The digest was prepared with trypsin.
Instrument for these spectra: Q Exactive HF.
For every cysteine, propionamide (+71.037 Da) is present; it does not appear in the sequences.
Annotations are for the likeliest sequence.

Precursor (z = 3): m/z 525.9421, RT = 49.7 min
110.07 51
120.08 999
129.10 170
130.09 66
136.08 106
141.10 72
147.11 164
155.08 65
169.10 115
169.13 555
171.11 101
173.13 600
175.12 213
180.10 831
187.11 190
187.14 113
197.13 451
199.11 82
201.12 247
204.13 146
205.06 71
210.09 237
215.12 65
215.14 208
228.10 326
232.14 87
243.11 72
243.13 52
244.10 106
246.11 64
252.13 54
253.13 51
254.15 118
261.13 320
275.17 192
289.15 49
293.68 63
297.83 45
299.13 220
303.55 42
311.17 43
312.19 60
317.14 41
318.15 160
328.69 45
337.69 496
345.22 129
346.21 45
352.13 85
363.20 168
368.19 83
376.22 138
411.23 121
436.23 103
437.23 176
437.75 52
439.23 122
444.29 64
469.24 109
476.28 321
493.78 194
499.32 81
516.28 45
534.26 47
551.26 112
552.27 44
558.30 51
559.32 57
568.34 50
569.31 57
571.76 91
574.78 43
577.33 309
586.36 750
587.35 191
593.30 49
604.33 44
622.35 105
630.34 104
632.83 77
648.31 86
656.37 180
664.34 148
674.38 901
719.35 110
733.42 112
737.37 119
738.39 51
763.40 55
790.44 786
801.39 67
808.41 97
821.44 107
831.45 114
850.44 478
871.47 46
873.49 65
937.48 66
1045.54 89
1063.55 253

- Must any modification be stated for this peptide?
  No, none to report.

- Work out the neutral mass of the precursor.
  The value is 1574.804 Da, the product of (m/z − 1.00728) and 3.

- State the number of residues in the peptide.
  It contains 17 residues.

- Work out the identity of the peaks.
  120.08 [immonium F] | 175.12 [y1] | 228.10 [b3-18] | 243.11 [internal GGGA] | 246.11 [b3] | 254.15 [internal PVG] | 289.15 [a4] | 299.13 [b4-18] | 311.17 [internal PVGG] | 317.14 [b4] | 328.69 [y6-18^2+] | 337.69 [y6^2+] | 363.20 [y3] | 368.19 [internal PVGGG] | 411.23 [y7^2+] | 439.23 [internal PVGGGA] | 476.28 [y4] | 559.32 [y5-18] | 577.33 [y5] | 630.34 [y13^2+] | 656.37 [y6-18] | 674.38 [y6] | 821.44 [y7] | 1045.54 [y11-18] | 1063.55 [y11]

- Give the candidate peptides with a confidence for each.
  GSTAPVGGGAFPTISTR (high)

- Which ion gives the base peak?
  It is immonium F at m/z 120.08: the immonium ion of phenylalanine.

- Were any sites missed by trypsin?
  The peptide contains none.

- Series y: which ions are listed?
  y1, y3, y4, y5, y6, y7, y11 and y13.

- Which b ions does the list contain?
  b3 and b4.